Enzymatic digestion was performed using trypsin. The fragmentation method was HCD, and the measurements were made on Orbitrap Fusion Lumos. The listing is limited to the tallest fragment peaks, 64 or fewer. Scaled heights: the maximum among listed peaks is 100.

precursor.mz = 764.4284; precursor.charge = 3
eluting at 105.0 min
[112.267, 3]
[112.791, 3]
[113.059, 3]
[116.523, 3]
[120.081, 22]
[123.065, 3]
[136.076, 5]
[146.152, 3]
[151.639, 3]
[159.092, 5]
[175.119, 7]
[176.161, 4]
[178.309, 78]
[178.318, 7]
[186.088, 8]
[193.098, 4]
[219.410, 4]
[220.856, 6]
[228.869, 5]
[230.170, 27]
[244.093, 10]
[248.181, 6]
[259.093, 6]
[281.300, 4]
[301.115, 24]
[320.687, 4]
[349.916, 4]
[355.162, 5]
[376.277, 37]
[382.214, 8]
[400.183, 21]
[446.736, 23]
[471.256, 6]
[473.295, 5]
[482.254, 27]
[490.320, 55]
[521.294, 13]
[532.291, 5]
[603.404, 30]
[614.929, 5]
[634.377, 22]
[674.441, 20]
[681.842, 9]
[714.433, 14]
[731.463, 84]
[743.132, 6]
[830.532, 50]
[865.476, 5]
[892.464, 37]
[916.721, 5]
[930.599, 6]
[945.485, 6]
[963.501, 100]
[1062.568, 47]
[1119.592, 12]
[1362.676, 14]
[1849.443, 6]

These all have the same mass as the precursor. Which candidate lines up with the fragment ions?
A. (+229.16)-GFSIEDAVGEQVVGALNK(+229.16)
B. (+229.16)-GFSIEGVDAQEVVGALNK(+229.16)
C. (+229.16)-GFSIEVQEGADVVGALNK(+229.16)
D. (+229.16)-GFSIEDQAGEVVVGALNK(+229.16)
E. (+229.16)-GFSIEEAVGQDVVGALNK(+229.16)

Choose E, (+229.16)-GFSIEEAVGQDVVGALNK(+229.16).

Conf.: 99%
Ions assigned:
ion	m/z
b7	963.501
y5	731.463
y2	490.320
y6	830.532
b8	1062.568
y1	376.277
b6	892.464
y3	603.404
whole tag	230.170
int. GQD	301.115
b4	634.377
immonium F	120.081
int. VGQD	400.183
y4	674.441
y5-17	714.433
b11	1362.676
b3	521.294
b9	1119.592
int. QD	244.093
int. GQ	186.088
int. EE	259.093
b7-18	945.485
y2-17	473.295